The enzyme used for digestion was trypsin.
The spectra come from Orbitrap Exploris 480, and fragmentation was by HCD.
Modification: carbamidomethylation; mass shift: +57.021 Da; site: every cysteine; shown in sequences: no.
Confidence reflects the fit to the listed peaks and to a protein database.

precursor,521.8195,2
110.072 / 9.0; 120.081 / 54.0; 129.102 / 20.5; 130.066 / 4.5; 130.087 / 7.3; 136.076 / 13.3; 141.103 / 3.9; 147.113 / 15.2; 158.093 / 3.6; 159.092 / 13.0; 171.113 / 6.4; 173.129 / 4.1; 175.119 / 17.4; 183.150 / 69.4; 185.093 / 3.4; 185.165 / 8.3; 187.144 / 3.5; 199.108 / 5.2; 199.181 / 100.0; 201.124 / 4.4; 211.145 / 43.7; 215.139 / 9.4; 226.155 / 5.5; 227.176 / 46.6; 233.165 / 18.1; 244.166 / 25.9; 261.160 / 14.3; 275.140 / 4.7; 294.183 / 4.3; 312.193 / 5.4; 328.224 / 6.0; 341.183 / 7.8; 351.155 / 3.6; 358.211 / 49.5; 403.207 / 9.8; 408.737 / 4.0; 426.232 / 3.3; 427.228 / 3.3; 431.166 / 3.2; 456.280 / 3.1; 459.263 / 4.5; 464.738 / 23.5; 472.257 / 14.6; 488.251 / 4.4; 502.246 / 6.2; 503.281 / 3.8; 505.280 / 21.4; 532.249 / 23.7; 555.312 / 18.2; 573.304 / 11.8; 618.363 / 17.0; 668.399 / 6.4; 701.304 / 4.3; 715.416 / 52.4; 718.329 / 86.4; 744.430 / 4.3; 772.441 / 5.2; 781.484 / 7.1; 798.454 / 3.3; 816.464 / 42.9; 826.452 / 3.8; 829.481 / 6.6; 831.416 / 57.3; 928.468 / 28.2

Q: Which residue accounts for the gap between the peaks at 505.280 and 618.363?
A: It works out to 113.083, which fits leucine or isoleucine (L/I) (residue mass 113.084).

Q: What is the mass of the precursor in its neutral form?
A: The calculation (m/z − 1.00728) × 2 returns 1041.624 Da.

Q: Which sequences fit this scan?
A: IITPLFNPK
Match probability: 0.99

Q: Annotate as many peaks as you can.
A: 147.113 (y1), 244.166 (y2), 358.211 (y3), 505.280 (y4), 618.363 (y5), 715.416 (y6), 816.464 (y7), 408.737 (y7++), 227.176 (b2), 328.224 (b3), 129.102 (y1-H2O), 130.087 (y1-NH3), 226.155 (y2-H2O), 341.183 (y3-NH3), 488.251 (y4-NH3), 798.454 (y7-H2O), 199.181 (a2), 171.113 (int TP-CO), 183.150 (int PL-CO), 187.144 (int IT-CO), 199.108 (int TP), 211.145 (int PL), 215.139 (int IT), 233.165 (int LF-CO), 261.160 (int LF), 294.183 (int ITP-H2O), 312.193 (int ITP), 459.263 (int TPLF), 472.257 (int PLFN), 120.081 (imm(F))

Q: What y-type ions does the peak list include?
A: y1, y2, y3, y4, y5, y6 and y7.

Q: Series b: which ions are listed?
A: b2 and b3.

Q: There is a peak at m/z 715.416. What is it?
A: Ion: y6. m/z: 715.416. Corresponds to the last 6 residues (PLFNPK), charge 1+.

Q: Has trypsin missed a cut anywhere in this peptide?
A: Zero missed sites.